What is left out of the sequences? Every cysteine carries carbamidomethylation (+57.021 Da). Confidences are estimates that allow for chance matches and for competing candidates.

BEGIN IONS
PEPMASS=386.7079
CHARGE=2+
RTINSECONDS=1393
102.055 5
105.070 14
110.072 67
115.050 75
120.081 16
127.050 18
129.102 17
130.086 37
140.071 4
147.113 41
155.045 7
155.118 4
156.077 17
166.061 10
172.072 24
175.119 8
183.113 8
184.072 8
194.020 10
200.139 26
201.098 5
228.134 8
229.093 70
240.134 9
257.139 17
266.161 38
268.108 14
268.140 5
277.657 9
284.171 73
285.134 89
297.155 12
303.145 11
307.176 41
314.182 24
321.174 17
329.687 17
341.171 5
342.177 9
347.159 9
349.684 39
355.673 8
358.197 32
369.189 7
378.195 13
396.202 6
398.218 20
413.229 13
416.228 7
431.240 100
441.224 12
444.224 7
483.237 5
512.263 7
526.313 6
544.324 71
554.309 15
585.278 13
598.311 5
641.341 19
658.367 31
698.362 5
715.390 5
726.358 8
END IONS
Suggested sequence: GGNIFHK (prob. 99%)
Monoisotopic mass: 771.4028 Da; Precursor error: -2.0 ppm; Intensity explained: 76%; Cleavages seen: 6 of 6; Source protein: Intercellular adhesion molecule 2 (ICAM2, P13598); Protein positions: 200-206; Species: Homo sapiens; Measured neutral mass: 771.401 Da; Order not fixed by the main ion series: none
What each peak is: y1 (147.113), y2 (284.171), y3 (431.240), y4 (544.324), y5 (658.367), y5 2+ (329.687), y6 (715.390), y6 2+ (358.197), b2 (115.050), b3 (229.093), b4 (342.177), y1-H2O (129.102), y1-NH3 (130.086), y2-H2O (266.161), y3-H2O (413.229), y4-H2O (526.313), y5-NH3 (641.341), y5-NH3 2+ (321.174), y6-NH3 (698.362), y6-NH3 2+ (349.684), a3 (201.098), a4 (314.182), p-NH3 2+ (378.195), int(GN) (172.072), int(NI-CO) (200.139), int(NI) (228.134), int(FH-CO) (257.139), int(FH) (285.134), int(IFH) (398.218), int(NIFH) (512.263), H immonium (110.072), F immonium (120.081)

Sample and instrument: Organism: Homo sapiens. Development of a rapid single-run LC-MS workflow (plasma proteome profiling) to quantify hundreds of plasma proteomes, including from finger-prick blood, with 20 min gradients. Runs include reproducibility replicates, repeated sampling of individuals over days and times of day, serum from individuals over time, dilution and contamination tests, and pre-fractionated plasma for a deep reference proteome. The peptides come from proteins digested with trypsin. Spectra were acquired by HCD fragmentation.